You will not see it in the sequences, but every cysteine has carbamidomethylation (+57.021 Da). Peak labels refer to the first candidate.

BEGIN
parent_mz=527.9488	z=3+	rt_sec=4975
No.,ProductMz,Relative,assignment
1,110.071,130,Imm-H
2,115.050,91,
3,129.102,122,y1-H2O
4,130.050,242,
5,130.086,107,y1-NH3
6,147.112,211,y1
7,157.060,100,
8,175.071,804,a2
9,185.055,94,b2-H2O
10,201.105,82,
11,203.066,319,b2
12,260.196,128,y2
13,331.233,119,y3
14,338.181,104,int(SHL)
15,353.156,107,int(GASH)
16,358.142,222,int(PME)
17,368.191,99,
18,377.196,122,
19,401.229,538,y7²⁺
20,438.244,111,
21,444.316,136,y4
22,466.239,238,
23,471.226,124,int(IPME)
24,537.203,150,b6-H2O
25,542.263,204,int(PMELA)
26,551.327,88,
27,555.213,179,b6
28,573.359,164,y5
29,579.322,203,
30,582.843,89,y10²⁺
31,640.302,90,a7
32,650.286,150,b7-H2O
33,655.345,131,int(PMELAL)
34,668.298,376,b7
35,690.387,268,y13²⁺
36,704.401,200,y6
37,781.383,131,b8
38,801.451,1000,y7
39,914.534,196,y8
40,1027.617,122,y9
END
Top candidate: DSGASHLIPMELALK
Confidence in the match: 99%
Modified residues: none | Intensity explained: 83% | Bond coverage: 11 of 14 | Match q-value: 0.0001 | Precursor neutral mass: 1580.825 Da | Order not shown by the fragments: D1-S2, G3-S5

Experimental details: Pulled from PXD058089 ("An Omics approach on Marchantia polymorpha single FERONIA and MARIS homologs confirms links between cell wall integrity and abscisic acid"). The sample was taken from Marchantia polymorpha. The sample: run type: fraction series; material: thallus with rhizoids; pooled conditions: Tak-1, Tak-2, Mpfer-1, Mpmri-1; extract: strong cation exchange fractionation; fraction: SCX fraction 7. Protease: trypsin. Spectra were recorded on Q Exactive Plus using HCD fragmentation.